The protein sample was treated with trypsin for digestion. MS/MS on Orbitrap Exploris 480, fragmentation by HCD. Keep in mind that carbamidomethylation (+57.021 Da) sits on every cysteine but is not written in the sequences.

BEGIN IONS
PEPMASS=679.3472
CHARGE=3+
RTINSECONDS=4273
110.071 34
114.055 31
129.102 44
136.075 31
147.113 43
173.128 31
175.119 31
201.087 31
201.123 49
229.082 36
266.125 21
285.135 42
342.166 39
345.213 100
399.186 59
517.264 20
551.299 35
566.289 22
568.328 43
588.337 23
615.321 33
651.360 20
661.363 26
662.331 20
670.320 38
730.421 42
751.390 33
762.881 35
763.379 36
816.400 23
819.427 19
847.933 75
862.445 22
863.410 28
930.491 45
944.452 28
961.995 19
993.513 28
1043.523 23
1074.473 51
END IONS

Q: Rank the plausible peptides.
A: (ac)-ADLGISHAHVNQYGSVPTK
How sure: 0.99

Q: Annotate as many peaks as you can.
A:
* 147.113 = y1
* 345.213 = y3
* 588.337 = y6
* 751.390 = y7
* 993.513 = y9
* 615.321 = y11(2+)
* 762.881 = y14(2+)
* 819.427 = y15(2+)
* 847.933 = y16(2+)
* 961.995 = y18(2+)
* 114.055 = b1
* 229.082 = b2
* 342.166 = b3
* 399.186 = b4
* 944.452 = b9
* 1043.523 = b10
* 129.102 = y1-H2O
* 862.445 = y8-NH3
* 201.087 = a2
* 173.128 = int. IS-CO
* 201.123 = int. IS
* 110.071 = imm(H)
* 136.075 = imm(Y)
* 763.379 = y14(2+) iso1

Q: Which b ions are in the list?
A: b1, b2, b3, b4, b9 and b10.